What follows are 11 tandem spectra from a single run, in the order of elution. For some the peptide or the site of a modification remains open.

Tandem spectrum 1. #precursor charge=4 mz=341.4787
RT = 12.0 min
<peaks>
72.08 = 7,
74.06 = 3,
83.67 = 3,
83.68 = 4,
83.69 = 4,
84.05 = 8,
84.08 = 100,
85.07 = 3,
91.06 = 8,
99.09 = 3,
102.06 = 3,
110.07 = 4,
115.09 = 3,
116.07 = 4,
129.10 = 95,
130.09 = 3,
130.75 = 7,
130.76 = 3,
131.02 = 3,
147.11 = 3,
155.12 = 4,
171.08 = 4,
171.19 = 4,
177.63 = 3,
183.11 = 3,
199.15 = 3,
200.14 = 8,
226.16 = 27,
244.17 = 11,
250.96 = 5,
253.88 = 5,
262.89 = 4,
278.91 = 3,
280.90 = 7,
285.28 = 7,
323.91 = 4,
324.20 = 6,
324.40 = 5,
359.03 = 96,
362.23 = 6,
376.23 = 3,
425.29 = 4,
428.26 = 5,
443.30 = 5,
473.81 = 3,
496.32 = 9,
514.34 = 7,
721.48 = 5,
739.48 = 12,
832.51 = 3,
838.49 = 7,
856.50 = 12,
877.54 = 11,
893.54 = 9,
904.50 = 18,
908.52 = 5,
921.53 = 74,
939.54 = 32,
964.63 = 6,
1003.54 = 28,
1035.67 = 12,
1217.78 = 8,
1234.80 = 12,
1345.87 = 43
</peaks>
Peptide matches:
  KAKAPKPKAAKPK, probability 90%
Matched intensity: 41% | From protein: Histone H1.3 (H1-3, P16402) | Residues: 192-204
Identified fragments:
84.08 → Imm-K-NH3
129.10 → y1-H2O
226.16 → y2-H2O
739.48 → y7
1234.80 → y12
1035.67 → y10
244.17 → y2
496.32 → b5
200.14 → b2
1217.78 → y12-NH3
514.34 → y5
964.63 → y9
721.48 → b7
443.30 → y4
425.29 → b8^2
147.11 → y1
183.11 → b2-NH3
130.09 → y1-NH3
74.06 → y1^2

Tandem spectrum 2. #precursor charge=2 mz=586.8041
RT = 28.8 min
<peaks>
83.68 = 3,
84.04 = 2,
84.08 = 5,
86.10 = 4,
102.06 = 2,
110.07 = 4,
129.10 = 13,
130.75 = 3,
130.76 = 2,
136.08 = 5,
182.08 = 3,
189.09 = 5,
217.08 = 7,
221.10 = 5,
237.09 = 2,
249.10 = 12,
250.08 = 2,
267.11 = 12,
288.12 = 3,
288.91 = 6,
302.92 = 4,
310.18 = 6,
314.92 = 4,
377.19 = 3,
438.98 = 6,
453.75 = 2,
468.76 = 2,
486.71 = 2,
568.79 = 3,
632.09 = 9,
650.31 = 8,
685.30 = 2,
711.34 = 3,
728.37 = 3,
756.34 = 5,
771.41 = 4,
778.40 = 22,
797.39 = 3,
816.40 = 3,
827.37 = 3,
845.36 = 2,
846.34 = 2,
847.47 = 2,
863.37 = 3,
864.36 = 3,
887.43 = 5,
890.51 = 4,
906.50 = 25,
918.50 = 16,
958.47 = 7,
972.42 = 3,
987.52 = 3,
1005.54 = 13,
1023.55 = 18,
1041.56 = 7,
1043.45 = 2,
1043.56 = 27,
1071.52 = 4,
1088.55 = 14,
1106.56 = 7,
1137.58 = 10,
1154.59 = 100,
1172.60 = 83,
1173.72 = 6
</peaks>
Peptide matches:
  EHKKRWASM, probability 99%
Matched intensity: 46% | From protein: Tyrosine-protein kinase BAZ1B (BAZ1B, Q9UIG0) | Residues: 530-538
Identified fragments:
1172.60 → prec
1043.56 → y8
906.50 → y7
778.40 → y6
1023.55 → b8
918.50 → b7-H2O
1005.54 → b8-H2O
267.11 → b2
249.10 → b2-H2O
650.31 → y5
84.08 → Imm-K-NH3
110.07 → Imm-H
377.19 → b3-H2O
468.76 → b7^2
102.06 → a1
453.75 → y7^2
847.47 → b6-H2O
84.04 → Imm-E-H2O
237.09 → y2

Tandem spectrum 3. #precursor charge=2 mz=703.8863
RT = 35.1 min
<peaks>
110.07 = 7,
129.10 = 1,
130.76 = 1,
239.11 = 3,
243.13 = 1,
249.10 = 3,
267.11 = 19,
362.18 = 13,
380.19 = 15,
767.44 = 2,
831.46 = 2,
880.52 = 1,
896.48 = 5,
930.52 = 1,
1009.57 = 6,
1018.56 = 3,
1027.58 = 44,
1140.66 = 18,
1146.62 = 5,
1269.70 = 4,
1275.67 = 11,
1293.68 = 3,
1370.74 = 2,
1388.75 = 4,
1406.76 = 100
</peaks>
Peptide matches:
  HEIPVKKGEGAEL, probability 99%
Matched intensity: 93% | From protein: Insulin-like growth factor-binding protein 7 (IGFBP7, Q16270) | Residues: 270-282
Identified fragments:
1406.76 → prec
1027.58 → y10
267.11 → b2
1140.66 → y11
380.19 → b3
362.18 → b3-H2O
1275.67 → b12
110.07 → Imm-H
1009.57 → y10-H2O
1146.62 → b11
1269.70 → y12
249.10 → b2-H2O
1018.56 → b9
239.11 → a2
831.46 → y8
930.52 → y9
243.13 → y2-H2O

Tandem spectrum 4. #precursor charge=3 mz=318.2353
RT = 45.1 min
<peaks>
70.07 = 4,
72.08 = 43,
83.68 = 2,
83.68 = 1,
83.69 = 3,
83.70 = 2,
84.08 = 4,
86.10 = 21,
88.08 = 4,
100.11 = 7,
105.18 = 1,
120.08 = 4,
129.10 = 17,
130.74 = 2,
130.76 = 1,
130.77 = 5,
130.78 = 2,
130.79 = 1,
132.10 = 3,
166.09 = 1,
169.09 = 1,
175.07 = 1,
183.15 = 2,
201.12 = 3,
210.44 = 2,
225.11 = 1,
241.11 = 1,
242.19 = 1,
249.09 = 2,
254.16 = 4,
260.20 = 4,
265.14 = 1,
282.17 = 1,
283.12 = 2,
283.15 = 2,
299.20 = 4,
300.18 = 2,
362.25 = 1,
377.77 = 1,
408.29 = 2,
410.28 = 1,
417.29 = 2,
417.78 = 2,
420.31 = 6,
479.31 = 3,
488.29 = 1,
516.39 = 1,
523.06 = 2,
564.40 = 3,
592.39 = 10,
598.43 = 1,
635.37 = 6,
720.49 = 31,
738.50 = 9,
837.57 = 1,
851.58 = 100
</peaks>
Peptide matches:
  LPILKKKL, probability 65%
Identified fragments:
86.10 → Imm-L/I
420.31 → y7^2
70.07 → Imm-P
260.20 → y2
84.08 → Imm-K-NH3
132.10 → y1
183.15 → a2
516.39 → y4
242.19 → y2-H2O

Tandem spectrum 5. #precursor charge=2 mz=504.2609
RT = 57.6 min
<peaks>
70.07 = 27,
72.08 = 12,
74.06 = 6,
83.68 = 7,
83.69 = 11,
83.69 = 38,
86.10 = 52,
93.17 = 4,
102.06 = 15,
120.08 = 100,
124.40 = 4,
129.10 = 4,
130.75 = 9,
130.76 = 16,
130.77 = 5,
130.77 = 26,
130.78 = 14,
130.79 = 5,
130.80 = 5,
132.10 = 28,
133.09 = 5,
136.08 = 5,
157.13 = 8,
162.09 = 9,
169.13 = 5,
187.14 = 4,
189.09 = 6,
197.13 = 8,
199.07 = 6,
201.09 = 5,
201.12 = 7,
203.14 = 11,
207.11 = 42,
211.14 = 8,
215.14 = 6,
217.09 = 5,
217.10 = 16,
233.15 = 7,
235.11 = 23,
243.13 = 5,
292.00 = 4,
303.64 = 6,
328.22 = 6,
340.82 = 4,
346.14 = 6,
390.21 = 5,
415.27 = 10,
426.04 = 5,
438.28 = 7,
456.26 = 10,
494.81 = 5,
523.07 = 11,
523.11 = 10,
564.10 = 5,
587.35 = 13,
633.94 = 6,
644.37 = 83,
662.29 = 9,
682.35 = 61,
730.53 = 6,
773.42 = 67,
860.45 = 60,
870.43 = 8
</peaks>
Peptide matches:
  FSEGGERLL, probability 85%
Matched intensity: 52%
Identified fragments:
120.08 → Imm-F
644.37 → y6
773.42 → y7
860.45 → y8
86.10 → Imm-L/I
207.11 → a2
132.10 → y1
235.11 → b2
217.10 → b2-H2O
102.06 → Imm-E
587.35 → y5
456.26 → internal GERL
346.14 → b3-H2O

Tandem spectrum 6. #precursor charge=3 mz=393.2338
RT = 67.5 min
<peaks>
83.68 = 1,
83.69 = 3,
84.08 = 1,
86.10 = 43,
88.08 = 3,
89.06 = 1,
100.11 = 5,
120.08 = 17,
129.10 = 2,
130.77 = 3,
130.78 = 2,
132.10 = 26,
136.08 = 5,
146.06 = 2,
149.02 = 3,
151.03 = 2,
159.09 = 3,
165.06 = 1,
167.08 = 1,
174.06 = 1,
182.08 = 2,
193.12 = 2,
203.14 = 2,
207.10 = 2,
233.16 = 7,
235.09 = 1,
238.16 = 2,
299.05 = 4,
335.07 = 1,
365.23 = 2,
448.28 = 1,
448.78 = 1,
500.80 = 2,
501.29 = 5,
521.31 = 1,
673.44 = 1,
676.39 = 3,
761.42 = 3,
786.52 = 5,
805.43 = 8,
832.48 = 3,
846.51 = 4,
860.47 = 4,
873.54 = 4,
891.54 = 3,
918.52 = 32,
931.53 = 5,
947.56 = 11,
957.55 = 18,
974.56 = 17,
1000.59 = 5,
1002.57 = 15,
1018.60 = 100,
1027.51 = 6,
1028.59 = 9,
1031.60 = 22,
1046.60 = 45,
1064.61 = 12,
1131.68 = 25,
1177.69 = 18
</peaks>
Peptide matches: unknown

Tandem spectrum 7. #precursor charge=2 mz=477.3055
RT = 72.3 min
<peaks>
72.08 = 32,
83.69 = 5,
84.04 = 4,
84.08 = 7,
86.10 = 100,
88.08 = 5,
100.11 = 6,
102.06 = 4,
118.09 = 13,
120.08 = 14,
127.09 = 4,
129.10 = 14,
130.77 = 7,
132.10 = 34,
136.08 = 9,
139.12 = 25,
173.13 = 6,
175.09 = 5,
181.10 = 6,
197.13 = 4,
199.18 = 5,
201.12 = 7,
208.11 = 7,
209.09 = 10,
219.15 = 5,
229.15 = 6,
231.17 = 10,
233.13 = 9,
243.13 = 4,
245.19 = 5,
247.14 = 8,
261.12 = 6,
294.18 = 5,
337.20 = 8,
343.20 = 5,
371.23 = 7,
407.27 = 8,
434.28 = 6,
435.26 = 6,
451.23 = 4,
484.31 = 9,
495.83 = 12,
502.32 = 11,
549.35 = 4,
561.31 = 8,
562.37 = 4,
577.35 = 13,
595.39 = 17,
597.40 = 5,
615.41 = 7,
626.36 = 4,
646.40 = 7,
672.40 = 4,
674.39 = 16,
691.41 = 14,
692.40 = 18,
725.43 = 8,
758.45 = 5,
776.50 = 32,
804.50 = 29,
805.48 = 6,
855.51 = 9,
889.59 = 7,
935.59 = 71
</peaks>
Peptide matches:
  KIEIIQPL, probability 80%
Identified fragments:
86.10 → Imm-L/I
132.10 → y1
804.50 → b7-H2O
484.31 → b4
371.23 → b3
84.08 → Imm-K-NH3
805.48 → b7-NH3
229.15 → y2
597.40 → b5
102.06 → Imm-E
84.04 → Imm-E-H2O

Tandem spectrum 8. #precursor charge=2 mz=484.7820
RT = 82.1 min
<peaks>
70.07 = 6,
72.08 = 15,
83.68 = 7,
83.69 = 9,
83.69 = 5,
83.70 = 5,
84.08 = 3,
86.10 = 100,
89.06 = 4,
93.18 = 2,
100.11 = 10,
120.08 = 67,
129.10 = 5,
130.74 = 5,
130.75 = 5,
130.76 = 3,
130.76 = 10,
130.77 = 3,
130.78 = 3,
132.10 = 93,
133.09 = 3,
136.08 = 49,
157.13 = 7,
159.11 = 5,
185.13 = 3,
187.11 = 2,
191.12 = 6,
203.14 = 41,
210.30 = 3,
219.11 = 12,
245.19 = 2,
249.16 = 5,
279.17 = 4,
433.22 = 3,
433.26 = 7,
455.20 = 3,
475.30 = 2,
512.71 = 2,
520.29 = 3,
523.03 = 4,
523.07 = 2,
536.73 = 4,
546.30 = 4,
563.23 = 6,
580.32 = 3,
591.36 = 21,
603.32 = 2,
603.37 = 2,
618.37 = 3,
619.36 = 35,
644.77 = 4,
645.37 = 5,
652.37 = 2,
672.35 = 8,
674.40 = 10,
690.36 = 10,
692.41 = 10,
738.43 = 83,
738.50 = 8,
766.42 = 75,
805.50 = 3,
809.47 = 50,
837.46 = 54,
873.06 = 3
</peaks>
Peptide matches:
  YLRSVFAL, probability 95%
Matched intensity: 80% | From protein: Large ribosomal subunit protein eL6 (RPL6, Q02878) | Residues: 270-277
Identified fragments:
86.10 → Imm-L/I
132.10 → y1
738.43 → a6
766.42 → b6
120.08 → Imm-F
837.46 → b7
809.47 → a7
136.08 → Imm-Y
203.14 → y2
619.36 → b5
591.36 → a5
72.08 → Imm-V
219.11 → internal FA
692.41 → y6
674.40 → y6-H2O
433.26 → b3
191.12 → internal FA-CO
159.11 → internal SV-CO
249.16 → a2
520.29 → b4
185.13 → y2-H2O
805.50 → y7
187.11 → internal SV

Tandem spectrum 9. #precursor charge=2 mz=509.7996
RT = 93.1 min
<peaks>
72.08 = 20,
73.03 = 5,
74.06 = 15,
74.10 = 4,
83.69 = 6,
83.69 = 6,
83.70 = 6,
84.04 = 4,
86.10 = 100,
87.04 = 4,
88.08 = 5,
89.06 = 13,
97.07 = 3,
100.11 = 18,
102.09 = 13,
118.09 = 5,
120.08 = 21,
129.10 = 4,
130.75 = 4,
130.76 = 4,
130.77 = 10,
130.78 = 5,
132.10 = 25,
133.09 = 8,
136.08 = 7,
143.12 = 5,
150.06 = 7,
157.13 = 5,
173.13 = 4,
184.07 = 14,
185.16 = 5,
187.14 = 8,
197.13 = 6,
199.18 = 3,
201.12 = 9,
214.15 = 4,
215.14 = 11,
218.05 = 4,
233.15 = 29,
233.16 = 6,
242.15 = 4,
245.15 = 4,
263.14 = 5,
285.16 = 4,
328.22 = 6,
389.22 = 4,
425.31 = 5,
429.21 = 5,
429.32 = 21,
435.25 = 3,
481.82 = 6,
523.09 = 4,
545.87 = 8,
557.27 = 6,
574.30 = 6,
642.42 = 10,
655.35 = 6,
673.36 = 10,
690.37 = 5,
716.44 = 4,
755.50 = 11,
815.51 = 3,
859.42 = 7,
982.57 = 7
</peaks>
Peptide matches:
  QLFQGVLTL, probability 95%
Matched intensity: 47% | From protein: Transportin-3 (TNPO3, Q9Y5L0) | Residues: 268-276
Identified fragments:
86.10 → Imm-L/I
233.15 → y2
132.10 → y1
120.08 → Imm-F
72.08 → Imm-V
74.06 → Imm-T
215.14 → y2-H2O
673.36 → b6
655.35 → b6-H2O
328.22 → y3-H2O
574.30 → b5
557.27 → b5-NH3
242.15 → b2
285.16 → internal QGV
389.22 → b3
214.15 → a2
84.04 → Imm-Q-NH3

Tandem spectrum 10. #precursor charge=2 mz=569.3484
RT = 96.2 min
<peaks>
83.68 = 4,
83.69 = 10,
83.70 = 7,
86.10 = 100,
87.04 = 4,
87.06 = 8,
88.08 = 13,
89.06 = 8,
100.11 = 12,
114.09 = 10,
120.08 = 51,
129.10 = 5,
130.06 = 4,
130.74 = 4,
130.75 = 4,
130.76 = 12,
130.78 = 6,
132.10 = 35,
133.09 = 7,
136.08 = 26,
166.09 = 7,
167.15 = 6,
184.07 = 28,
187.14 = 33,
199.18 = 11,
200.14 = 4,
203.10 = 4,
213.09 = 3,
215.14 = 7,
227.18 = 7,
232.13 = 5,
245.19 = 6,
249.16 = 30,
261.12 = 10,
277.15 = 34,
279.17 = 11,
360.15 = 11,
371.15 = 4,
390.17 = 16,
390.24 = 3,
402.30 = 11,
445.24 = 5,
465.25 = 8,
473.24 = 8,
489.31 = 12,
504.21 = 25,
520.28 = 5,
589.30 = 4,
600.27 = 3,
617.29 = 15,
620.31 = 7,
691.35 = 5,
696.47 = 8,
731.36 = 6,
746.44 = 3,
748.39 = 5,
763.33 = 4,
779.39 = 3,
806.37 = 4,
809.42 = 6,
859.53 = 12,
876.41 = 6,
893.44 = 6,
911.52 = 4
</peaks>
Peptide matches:
  LLIKDIYFL, probability 55%
Identified fragments:
86.10 → Imm-L/I
120.08 → Imm-F
132.10 → y1
136.08 → Imm-Y
859.53 → b7
279.17 → y2
199.18 → a2
114.09 → y1-H2O
696.47 → b6
227.18 → b2
520.28 → internal KDIY
911.52 → y7

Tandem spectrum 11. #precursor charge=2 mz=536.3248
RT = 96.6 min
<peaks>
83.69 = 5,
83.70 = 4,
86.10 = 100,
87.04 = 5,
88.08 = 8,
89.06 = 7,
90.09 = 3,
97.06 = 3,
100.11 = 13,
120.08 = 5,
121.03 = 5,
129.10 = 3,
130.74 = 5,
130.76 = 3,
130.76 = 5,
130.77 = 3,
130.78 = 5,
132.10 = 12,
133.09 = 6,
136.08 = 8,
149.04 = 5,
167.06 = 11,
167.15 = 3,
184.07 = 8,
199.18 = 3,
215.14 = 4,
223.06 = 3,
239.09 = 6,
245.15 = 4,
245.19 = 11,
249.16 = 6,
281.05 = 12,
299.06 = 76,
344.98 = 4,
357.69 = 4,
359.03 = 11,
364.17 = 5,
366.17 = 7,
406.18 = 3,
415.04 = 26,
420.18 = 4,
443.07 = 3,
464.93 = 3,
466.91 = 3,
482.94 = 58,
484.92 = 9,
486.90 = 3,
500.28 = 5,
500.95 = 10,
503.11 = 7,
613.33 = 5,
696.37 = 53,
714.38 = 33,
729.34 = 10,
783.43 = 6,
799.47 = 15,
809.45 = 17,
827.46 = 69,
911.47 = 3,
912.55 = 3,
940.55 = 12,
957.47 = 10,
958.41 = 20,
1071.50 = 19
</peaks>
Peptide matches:
  REDVLTLLL, probability 80%
Identified fragments:
86.10 → Imm-L/I
827.46 → b7
696.37 → b6-H2O
714.38 → b6
809.45 → b7-H2O
799.47 → a7
940.55 → b8
132.10 → y1
245.19 → y2
613.33 → b5
357.69 → b6^2
912.55 → a8

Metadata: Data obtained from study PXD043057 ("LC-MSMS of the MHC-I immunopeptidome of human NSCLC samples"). The origin of the sample is Homo sapiens. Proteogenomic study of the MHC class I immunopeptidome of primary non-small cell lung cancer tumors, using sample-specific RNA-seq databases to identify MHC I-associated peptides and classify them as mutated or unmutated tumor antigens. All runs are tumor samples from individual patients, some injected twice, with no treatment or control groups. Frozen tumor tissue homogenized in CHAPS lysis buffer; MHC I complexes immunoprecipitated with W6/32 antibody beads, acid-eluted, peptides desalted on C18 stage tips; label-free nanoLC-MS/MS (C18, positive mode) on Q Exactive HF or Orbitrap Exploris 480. Experimental condition: material: lung tumor tissue; clinical group: non-small cell lung carcinoma; extract: MHC class I immunoprecipitation (W6/32), eluted peptides. No protease digestion was performed before the peptides were measured.